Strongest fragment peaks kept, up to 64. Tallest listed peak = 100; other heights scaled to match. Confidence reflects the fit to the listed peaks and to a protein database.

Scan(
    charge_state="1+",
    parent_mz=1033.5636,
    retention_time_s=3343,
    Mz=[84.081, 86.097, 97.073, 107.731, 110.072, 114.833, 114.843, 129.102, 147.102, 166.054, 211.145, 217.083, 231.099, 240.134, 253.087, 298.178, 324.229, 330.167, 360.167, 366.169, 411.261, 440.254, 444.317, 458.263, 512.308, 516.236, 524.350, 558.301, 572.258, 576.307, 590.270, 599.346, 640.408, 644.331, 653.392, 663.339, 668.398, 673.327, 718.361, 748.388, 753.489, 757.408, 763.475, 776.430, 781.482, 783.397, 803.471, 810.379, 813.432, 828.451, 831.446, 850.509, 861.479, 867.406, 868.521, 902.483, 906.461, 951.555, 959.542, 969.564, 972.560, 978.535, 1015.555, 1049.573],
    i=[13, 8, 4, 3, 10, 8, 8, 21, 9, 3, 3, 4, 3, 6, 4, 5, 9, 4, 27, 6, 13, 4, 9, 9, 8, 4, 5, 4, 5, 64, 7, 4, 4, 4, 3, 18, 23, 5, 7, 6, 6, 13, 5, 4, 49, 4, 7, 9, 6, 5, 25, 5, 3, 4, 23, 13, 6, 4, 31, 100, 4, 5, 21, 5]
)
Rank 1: KEISPLLSM(+15.99) (confidence 0.99)
Modified residues: oxidation on M9 | Elemental formula: C45H80N10O15S | Calculated monoisotopic mass: 1032.5525 Da | Share of listed intensity explained: 58% | Cleavages seen: 6 of 8 | From protein: Short transient receptor potential channel 4-associated protein (TRPC4AP, Q8TEL6) | Protein's organism: Homo sapiens | Order taken from the database: K1-E2, P5-L6
Peak annotations: immonium K-17 84.081, immonium L/I 86.097, y(1) 166.054, y(2) 253.087, int ISP 298.178, int PLL 324.229, int EIS 330.167, y(3) 366.169, int ISPL 411.261, b(4)-18 440.254, b(4) 458.263, y(5)-64 512.308, y(5)-18 558.301, y(5) 576.307, y(6)-64 599.346, a(6) 640.408, y(6) 663.339, b(6) 668.398, a(7) 753.489, b(7)-18 763.475, y(7) 776.430, b(7) 781.482, b(8)-18 850.509, b(8) 868.521, precursor-64 969.564, precursor-18 1015.555

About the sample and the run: The origin of the sample is Homo sapiens. The study asks how the aminopeptidase ERAP2 shapes the peptide repertoire presented by HLA-B*40:02, an MHC class I allele linked to ankylosing spondylitis. HLA-B*40:02-bound peptides from wild-type and CRISPR ERAP2-knockout C1R-B*40:02 transfectant cells were compared by label-free quantitative LC-MS/MS, with three independent preparations per cell line. Sample conditions: strain: HMy2.C1R transfected with HLA-B*40:02; material: B lymphoblastoid cells; extract: HLA class I-bound peptides (W6/32 immunoaffinity, acid elution). Protease treatment was omitted before the peptides were measured. The instrument was Q Exactive, and the fragmentation method was HCD.